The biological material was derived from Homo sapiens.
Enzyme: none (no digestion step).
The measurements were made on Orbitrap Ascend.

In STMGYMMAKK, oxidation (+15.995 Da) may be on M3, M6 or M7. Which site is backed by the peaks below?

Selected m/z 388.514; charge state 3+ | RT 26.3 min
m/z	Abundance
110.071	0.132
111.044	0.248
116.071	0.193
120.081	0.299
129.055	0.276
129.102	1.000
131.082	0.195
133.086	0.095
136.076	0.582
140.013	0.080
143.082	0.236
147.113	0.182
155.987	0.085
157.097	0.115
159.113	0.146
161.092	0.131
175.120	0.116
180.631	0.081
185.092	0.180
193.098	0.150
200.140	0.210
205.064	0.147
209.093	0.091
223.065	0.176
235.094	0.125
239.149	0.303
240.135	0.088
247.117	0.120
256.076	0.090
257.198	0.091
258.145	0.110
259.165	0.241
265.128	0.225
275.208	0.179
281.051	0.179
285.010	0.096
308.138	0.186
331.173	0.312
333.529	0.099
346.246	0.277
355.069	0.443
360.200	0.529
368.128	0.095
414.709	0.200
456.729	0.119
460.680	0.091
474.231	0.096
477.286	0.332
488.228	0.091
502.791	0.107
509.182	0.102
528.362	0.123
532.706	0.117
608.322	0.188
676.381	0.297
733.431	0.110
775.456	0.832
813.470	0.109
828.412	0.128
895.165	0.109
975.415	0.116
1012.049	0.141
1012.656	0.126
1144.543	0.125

Assigned site M3: STM(ox)GYMMAKK. The signal assigned to y7 2+ at 414.709, y5 at 608.322 and y7 at 828.412 is compatible with M3 and not with M6. y4 2+ at 239.149, y7 2+ at 414.709 and y4 at 477.286 can be explained by M3 but not by M7.

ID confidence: 99%
Identified fragments:
ion	m/z
y1-H2O	129.102
Y immonium	136.076
y1	147.113
a2	161.092
y4 2+	239.149
y2-H2O	257.198
y2	275.208
y3	346.246
int(M(ox)GY)	368.128
y7 2+	414.709
y4	477.286
y8 2+	488.228
y5	608.322
y7	828.412